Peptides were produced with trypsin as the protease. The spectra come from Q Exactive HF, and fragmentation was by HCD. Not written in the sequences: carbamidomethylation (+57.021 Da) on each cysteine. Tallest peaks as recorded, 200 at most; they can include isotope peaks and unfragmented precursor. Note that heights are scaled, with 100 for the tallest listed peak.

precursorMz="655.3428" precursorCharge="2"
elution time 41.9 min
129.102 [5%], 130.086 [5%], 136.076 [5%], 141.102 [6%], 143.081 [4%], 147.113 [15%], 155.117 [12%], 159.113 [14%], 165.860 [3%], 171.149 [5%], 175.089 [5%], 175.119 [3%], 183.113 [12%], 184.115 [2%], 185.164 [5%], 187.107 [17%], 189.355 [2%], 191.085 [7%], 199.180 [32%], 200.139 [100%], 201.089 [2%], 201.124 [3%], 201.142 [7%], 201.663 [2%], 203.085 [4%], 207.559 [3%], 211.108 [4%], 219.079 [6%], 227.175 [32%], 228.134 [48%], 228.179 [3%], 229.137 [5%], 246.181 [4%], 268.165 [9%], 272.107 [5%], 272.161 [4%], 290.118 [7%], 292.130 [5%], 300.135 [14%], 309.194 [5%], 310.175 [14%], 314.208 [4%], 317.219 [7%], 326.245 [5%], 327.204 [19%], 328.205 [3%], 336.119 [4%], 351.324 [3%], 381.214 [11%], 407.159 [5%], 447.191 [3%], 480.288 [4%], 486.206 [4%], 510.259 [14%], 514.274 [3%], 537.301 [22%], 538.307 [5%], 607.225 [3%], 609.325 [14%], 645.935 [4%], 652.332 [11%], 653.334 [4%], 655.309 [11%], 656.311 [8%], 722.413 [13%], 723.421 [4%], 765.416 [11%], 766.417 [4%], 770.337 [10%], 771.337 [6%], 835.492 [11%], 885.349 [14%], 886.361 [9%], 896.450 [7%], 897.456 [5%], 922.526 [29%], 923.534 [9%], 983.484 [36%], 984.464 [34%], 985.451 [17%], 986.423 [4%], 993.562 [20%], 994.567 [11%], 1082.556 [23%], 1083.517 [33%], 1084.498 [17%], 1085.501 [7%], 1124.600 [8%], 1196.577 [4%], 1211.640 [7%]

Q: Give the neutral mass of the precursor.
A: 1308.671 Da, obtained as 2 × (m/z − 1.00728).

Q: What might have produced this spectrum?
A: NLVSMLDGYAVK, 99%

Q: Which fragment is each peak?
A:
129.10: y1-18
130.09: y1-17
136.08: Y immonium
147.11: y1
200.14: a2
201.14: a2 isotope
211.11: b2-17
228.13: b2
229.14: b2 isotope
246.18: y2
292.13: int(GYA)
309.19: b3-18
310.18: b3-17
317.22: y3
327.20: b3
328.21: b3 isotope
336.12: int(DGY)
407.16: int(DGYA)
447.19: int(SMLD)
480.29: y4
537.30: y5
538.31: y5 isotope
652.33: y6
653.33: y6 isotope
765.42: y7
766.42: y7 isotope
896.45: y8
897.46: y8 isotope
983.48: y9
1082.56: y10